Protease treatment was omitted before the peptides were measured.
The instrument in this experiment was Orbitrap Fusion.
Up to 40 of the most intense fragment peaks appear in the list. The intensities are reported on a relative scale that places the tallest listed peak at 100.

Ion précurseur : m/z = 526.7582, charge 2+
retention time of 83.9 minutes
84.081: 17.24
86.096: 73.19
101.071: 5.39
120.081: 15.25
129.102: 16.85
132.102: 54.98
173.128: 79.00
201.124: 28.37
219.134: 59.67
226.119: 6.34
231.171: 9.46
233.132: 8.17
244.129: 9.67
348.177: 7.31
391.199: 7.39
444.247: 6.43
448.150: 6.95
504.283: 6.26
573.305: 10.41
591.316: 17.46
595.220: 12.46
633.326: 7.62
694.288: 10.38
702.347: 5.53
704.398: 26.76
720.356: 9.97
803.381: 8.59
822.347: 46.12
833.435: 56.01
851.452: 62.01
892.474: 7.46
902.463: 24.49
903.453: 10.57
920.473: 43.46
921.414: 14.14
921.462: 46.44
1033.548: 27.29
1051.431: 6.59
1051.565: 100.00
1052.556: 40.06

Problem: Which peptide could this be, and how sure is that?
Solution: NM[+15.9949]ADFVQVL
Reliability: confident

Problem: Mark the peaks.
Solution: 86.096 is immonium L/I | 132.102 is y1+ | 822.347 is b7+ | 120.081 is immonium F | 921.414 is b8+ | 595.220 is b5+ | 694.288 is b6+ | 231.171 is y2+ | 448.150 is b4+ | 101.071 is immonium Q
Probably mixed in: SLDKFIESI (2+), giving 201.124 is b2+ | 219.134 is y2+ | 348.177 is y3+ | 444.247 is b4+ | 591.316 is b5+ | 704.398 is b6+ | 851.452 is y7+ | 920.473 is b8+